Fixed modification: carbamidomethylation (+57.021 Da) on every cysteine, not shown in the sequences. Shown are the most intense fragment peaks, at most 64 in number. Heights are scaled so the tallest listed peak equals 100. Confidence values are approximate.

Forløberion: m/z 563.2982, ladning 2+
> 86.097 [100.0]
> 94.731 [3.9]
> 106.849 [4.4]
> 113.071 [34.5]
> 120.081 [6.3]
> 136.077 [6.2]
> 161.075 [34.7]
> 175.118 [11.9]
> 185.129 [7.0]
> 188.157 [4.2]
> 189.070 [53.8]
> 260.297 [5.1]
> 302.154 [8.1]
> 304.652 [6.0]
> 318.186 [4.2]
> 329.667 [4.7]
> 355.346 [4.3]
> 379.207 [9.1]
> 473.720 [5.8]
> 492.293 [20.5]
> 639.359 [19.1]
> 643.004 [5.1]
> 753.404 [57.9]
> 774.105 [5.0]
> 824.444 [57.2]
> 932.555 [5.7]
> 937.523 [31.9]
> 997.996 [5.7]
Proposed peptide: GMLANFLGFR 99%
PTMs: none; Elemental formula: C52H80N14O12S; Calculated mass: 1124.5801 Da; Error: +1.6 ppm; Bond coverage: 7 of 9; Neutral mass: 1124.582 Da
Peaks accounted for:
m/z 175.12: y(1)
m/z 379.21: y(3)
m/z 492.29: y(4)
m/z 639.36: y(5)
m/z 753.40: y(6)
m/z 824.44: y(7)
m/z 937.52: y(8)
m/z 189.07: b(2)
m/z 302.15: b(3)
m/z 161.08: a(2)
m/z 185.13: internal LA
m/z 86.10: imm. L/I
m/z 120.08: imm. F

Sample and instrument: Taxonomy: Homo sapiens. The sample: run type: fraction series; strain: Hep3B; material: cells; health: hepatocellular carcinoma; method: Q Exactive, data-dependent LC-MS/MS; fraction: fraction 24. Fragmentation | HCD.